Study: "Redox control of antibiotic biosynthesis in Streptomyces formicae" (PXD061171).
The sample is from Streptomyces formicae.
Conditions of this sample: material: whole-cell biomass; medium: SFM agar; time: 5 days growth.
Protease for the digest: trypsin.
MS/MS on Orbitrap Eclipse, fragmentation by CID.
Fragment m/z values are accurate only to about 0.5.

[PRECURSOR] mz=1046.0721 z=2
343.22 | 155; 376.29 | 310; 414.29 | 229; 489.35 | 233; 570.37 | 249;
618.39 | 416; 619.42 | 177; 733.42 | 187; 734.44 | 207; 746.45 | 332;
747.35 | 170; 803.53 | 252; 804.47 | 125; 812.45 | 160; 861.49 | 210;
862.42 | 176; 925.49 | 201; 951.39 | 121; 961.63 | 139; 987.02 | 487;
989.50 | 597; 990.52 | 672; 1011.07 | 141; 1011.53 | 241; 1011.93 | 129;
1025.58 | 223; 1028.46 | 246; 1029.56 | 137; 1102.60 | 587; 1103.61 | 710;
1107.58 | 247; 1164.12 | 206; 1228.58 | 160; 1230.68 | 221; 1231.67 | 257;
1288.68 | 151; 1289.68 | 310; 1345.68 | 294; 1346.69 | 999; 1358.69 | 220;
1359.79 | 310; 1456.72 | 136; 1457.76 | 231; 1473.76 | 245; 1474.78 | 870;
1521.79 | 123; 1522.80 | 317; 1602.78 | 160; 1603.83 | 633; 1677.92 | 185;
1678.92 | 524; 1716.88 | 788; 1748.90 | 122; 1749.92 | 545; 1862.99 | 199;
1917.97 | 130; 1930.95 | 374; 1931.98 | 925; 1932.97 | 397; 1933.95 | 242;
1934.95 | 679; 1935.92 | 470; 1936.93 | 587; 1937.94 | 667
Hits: {"(+304.21)-ALEQGWLQQYGVAPAR": 0.99}
Mods: a TMTpro tag on the N-terminus | Formula: C89[13C]7H148N24[15N]2O26 | Calculated mass: 2090.1234 Da | Precursor error: +3.0 ppm | Matched intensity: 29% | Bond coverage: 10 of 15 | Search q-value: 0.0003 | Protein: Putative lipoprotein (KY5_3299c, A0A291Q9Z6) | Protein's organism: Streptomyces formicae | Stretches of unproven order: W6-Q8, G11-V12, P14-R16
Labelled peaks:
343.22 → y(3)
376.29 → b(1)
414.29 → y(4)
489.35 → b(2)
570.37 → y(6)
618.39 → b(3)
619.42 → b(3)+i
733.42 → y(7)
746.45 → b(4)
747.35 → b(4)+i
803.53 → b(5)
804.47 → b(5)+i
861.49 → y(8)
961.63 → a(6)
989.50 → y(9) or b(6)
1102.60 → y(10) or b(7)
1230.68 → b(8)
1288.68 → y(11)
1345.68 → y(12)
1358.69 → b(9)
1456.72 → y(13)-NH3
1473.76 → y(13)
1521.79 → b(10)
1602.78 → y(14)
1677.92 → b(12)
1748.90 → b(13)